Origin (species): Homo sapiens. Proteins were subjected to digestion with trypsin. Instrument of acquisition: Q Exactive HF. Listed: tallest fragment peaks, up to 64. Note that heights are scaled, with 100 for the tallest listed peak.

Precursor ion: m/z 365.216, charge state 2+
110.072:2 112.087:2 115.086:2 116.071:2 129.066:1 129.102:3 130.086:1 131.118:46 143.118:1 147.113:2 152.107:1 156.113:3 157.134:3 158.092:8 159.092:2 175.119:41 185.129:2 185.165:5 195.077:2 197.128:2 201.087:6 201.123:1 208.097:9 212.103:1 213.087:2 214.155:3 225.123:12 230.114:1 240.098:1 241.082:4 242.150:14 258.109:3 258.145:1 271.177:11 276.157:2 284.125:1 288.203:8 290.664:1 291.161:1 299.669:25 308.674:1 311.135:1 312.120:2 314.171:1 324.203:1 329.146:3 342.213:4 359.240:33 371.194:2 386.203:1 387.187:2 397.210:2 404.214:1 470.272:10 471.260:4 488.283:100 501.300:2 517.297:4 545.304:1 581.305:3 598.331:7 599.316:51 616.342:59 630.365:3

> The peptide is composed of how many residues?
Peptide length = 7 residues.

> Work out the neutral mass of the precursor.
728.417 Da [(m/z − 1.00728) × 2].

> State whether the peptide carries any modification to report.
None to report.

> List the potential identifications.
LGAEAIR
Match probability: 0.95

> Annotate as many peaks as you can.
175.119 [y1]; 288.203 [y2]; 359.240 [y3]; 488.283 [y4]; 616.342 [y6]; 308.674 [y6^2]; 242.150 [b3]; 371.194 [b4]; 158.092 [y1-NH3]; 271.177 [y2-NH3]; 342.213 [y3-NH3]; 470.272 [y4-H2O]; 471.260 [y4-NH3]; 598.331 [y6-H2O]; 599.316 [y6-NH3]; 299.669 [y6-H2O^2]; 143.118 [a2]; 214.155 [a3]; 129.066 [int. GA]; 157.134 [int. AI-CO]; 185.129 [int. AI]; 201.087 [int. AE]; 240.098 [int. GAE-H2O]; 258.109 [int. GAE]; 314.171 [int. EAI]; 329.146 [int. GAEA]; 112.087 [immonium R-NH3]

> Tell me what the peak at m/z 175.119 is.
The ion y1 gives the peak at m/z 175.119; it corresponds to the last residue (R), charge 1+.

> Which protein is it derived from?
Probable G-protein coupled receptor 179 (GPR179, Q6PRD1), residues 1719 to 1725 (other genes whose proteins hold it: 1).

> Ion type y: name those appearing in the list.
y1, y2, y3, y4 and y6.